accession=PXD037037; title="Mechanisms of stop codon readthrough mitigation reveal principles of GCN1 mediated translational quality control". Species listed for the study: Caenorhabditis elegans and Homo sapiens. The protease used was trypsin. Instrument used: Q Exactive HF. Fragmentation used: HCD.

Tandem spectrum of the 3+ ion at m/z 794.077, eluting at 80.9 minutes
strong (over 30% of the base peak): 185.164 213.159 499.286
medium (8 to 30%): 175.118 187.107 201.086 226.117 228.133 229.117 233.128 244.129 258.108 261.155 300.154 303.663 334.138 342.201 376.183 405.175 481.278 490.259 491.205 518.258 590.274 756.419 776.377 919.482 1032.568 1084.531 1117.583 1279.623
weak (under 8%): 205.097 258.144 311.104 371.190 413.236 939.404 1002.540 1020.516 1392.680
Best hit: LVEALC[Carbamidomethyl]AEHQINLIK[Carboxymethyl]VDDNK
Probability correct: 40%
Measured neutral mass: 2379.209 Da
Interpreted peaks:
  185.164 a2
  201.086 internal EA
  213.159 b2
  228.133 internal IN
  229.117 internal VE
  244.129 y2-NH3
  261.155 y2
  300.154 internal VEA
  342.201 b3
  376.183 y3
  413.236 b4
  491.205 y4
  590.274 y5
  776.377 y6
  1002.540 y8
  1084.531 y18 2+